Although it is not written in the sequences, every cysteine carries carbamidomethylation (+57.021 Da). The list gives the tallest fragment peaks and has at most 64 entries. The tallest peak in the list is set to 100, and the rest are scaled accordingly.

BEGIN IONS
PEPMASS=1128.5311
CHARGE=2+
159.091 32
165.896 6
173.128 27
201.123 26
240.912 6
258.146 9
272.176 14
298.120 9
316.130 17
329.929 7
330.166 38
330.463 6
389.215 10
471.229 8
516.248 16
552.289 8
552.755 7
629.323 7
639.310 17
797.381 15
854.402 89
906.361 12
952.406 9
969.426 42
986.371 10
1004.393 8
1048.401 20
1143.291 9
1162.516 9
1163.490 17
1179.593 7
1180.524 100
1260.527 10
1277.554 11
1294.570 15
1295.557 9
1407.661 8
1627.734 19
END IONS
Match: SLEWIGDINPYNGGTSYNQK
Match confidence: fairly confident
Runners-up: n/a
Elemental formula: C100H146N26O34
Mass error: -0.8 ppm
Explained intensity: 48%
Bond coverage: 8 of 19
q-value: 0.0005
From protein: Igh protein (Igh, Q91WR1)
Position in protein: 63-82
Species: Mus musculus
Annotation:
159.091,imm(W)
173.128,a2
201.123,b2
258.146,y2-17
298.120,int(EW-18)
316.130,int(EW)
330.166,b3
389.215,y3
516.248,b4
629.323,b5
639.310,y5
797.381,y7
854.402,y8
1627.734,y15

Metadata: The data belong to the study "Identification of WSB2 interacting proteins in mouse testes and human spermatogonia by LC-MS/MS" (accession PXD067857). The study covers Homo sapiens and Mus musculus. Experimental condition: material: testis lysate; treatment: control IgG pull-down. Proteolysis: trypsin. Mass spectrometer: Orbitrap Fusion Lumos. The software merged each recognised isotope cluster into one peak at charge 1.